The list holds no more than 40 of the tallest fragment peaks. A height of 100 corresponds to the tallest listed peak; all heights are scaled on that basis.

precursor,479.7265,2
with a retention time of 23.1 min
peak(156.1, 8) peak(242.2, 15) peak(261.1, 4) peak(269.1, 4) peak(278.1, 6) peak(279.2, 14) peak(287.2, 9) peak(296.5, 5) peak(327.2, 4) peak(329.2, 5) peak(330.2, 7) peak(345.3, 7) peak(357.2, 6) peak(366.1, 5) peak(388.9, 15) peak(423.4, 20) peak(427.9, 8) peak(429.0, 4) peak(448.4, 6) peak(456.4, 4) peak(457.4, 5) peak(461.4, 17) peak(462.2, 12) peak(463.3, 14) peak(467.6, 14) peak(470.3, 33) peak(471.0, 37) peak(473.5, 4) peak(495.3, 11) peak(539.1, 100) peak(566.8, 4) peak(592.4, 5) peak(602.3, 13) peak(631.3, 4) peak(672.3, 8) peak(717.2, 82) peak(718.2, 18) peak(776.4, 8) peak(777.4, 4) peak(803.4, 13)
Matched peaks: y1 at 156.1 | y2 at 287.2 | y4 at 602.3 | y5 at 717.2 | y6++ at 423.4 | b2 at 242.2 | b3 at 357.2 | b5 at 672.3 | b6 at 803.4 | y2-H2O at 269.1 | a3 at 329.2 | parent-H2O++ at 471.0 | y5 13C at 718.2
Rank 1: LKDWEMH
Match probability: 0.99
Formula: C43H63N11O12S | Precursor error: +0.6 ppm | Explained intensity: 42% | Backbone bonds with an ion: 5 of 6 | From protein: Vesicular integral-membrane protein VIP36 (LMAN2, Q12907) | Species: Homo sapiens

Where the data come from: The biological source of the sample is Homo sapiens. Recorded for this sample: method: Orbitrap Fusion Lumos, chymotrypsin digest, CID. Proteolysis: chymotrypsin. Which fragmentation method? CID. Low-resolution MS/MS; allow 0.5 m/z on fragment masses.